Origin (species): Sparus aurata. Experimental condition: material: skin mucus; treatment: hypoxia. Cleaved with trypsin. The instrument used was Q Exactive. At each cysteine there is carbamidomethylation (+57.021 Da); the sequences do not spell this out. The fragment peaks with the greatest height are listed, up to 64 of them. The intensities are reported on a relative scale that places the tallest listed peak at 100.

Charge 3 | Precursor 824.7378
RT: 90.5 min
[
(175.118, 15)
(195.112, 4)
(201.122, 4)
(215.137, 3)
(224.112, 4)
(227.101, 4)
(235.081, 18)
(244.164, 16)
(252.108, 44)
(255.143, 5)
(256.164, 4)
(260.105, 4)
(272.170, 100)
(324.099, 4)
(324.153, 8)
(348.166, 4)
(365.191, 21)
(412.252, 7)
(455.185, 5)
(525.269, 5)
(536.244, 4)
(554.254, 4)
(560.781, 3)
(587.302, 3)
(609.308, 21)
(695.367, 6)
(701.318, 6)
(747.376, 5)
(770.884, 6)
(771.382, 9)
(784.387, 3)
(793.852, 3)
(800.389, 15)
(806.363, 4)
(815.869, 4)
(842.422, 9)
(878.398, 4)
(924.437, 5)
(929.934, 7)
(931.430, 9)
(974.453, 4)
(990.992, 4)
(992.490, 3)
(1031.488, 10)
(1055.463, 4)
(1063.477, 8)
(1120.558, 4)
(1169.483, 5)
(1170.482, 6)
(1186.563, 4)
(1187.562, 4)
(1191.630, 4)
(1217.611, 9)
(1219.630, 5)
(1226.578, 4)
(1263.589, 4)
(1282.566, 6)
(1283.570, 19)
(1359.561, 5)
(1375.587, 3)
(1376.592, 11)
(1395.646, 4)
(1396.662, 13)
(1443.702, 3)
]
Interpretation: SEHTVFVMPPEPPVNDGPEPAPK selected as M+1 (prob. 0.90)
Modifications: none
Theoretical neutral mass: 2470.1839 Da
Explained intensity: 25%
Order not shown by the fragments: S1-T4, P10-E11, P13-V14, N15-D16, G17-E19, P20-A21, P22-K23
Fragment annotation:
[
(175.118, 15) <unassigned>
(195.112, 4) <unassigned>
(201.122, 4) <unassigned>
(215.137, 3) <unassigned>
(224.112, 4) <unassigned>
(227.101, 4) <unassigned>
(235.081, 18) <unassigned>
(244.164, 16) <y2>
(252.108, 44) <unassigned>
(255.143, 5) <unassigned>
(256.164, 4) <unassigned>
(260.105, 4) <unassigned>
(272.170, 100) <unassigned>
(324.099, 4) <unassigned>
(324.153, 8) <int(PPE)>
(348.166, 4) <unassigned>
(365.191, 21) <unassigned>
(412.252, 7) <y4>
(455.185, 5) <b4>
(525.269, 5) <unassigned>
(536.244, 4) <b5-H2O>
(554.254, 4) <b5>
(560.781, 3) <y11++>
(587.302, 3) <unassigned>
(609.308, 21) <y12++>
(695.367, 6) <y7>
(701.318, 6) <b6>
(747.376, 5) <unassigned>
(770.884, 6) <y15++>
(771.382, 9) <y15++ 13C>
(784.387, 3) <unassigned>
(793.852, 3) <unassigned>
(800.389, 15) <b7>
(806.363, 4) <unassigned>
(815.869, 4) <unassigned>
(842.422, 9) <unassigned>
(878.398, 4) <unassigned>
(924.437, 5) <y9>
(929.934, 7) <unassigned>
(931.430, 9) <b8>
(974.453, 4) <unassigned>
(990.992, 4) <unassigned>
(992.490, 3) <unassigned>
(1031.488, 10) <unassigned>
(1055.463, 4) <unassigned>
(1063.477, 8) <unassigned>
(1120.558, 4) <y11>
(1169.483, 5) <unassigned>
(1170.482, 6) <unassigned>
(1186.563, 4) <unassigned>
(1187.562, 4) <unassigned>
(1191.630, 4) <unassigned>
(1217.611, 9) <y12>
(1219.630, 5) <unassigned>
(1226.578, 4) <unassigned>
(1263.589, 4) <unassigned>
(1282.566, 6) <unassigned>
(1283.570, 19) <unassigned>
(1359.561, 5) <unassigned>
(1375.587, 3) <unassigned>
(1376.592, 11) <unassigned>
(1395.646, 4) <unassigned>
(1396.662, 13) <unassigned>
(1443.702, 3) <y14>
]